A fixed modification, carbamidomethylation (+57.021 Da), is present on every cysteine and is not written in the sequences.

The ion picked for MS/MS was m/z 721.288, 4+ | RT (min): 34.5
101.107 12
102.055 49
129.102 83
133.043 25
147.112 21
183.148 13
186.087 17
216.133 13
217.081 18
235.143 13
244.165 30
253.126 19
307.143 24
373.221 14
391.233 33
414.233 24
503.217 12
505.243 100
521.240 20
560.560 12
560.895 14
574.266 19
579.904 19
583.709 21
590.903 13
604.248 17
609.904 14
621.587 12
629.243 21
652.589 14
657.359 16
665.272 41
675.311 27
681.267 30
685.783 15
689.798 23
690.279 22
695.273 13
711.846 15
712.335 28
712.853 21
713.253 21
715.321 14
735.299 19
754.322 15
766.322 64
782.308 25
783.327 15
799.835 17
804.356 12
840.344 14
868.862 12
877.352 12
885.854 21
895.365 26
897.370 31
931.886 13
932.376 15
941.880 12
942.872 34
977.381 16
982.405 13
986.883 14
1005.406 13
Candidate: unknown
Measured neutral mass: 2881.123 Da

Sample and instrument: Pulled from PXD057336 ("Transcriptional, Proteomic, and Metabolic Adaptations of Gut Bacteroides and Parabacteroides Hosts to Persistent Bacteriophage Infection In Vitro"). Protease: trypsin. The peptide ions were fragmented by HCD; the mass spectrometer was Orbitrap Exploris 480.